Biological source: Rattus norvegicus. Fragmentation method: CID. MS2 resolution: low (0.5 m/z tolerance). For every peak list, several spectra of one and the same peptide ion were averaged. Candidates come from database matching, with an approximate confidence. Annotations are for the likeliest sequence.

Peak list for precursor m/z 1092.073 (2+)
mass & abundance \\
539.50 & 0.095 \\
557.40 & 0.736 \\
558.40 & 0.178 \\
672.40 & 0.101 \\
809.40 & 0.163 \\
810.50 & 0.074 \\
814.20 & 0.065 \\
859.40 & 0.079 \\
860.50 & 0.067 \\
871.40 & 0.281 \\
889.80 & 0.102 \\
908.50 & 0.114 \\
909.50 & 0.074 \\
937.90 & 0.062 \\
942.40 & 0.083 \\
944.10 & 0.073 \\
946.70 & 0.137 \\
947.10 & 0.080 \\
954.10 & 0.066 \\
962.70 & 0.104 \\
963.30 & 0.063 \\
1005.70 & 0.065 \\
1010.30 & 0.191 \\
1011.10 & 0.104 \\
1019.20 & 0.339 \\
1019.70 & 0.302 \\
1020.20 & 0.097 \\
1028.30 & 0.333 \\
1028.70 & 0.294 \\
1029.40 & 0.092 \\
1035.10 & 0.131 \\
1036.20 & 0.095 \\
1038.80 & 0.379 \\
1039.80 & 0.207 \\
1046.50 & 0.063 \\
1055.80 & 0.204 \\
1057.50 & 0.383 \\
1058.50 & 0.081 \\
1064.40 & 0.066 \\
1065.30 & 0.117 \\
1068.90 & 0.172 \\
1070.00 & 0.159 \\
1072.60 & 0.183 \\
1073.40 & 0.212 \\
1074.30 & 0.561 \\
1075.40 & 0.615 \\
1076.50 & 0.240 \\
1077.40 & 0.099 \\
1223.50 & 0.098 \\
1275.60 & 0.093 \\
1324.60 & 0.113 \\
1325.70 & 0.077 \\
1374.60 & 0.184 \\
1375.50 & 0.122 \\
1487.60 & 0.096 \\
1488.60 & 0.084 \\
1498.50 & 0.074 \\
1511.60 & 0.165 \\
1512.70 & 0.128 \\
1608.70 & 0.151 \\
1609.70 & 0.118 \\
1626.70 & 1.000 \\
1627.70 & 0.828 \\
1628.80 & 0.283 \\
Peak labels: 557.40 y5, 672.40 y6, 809.40 y7, 908.50 y8, 1223.50 y11, 1324.60 y12, 1487.60 y13, 889.80 y16++, 946.70 y17++, 1028.30 y18++, 859.40 b7, 1075.40 b9, 1275.60 b11, 1374.60 b12, 1511.60 b13, 1626.70 b14, 942.40 b8-H2O, 1057.50 b9-H2O, 1608.70 b14-H2O, 1019.20 b18++ or y18-H2O++, 558.40 y5 13C, 810.50 y7 13C, 909.50 y8 13C, 1058.50 b9-H2O 13C, 1076.50 b9 13C, 1325.70 y12 13C, 1375.50 b12 13C, 1488.60 y13 13C, 1512.70 b13 13C, 1627.70 b14 13C
Proposed sequence: KYLGSFYTDSLVHDPLSLK (almost certain)
Mods: none
Monoisotopic mass: 2182.1310 Da
Bond coverage: 11 of 18
Protein's organism: Rattus norvegicus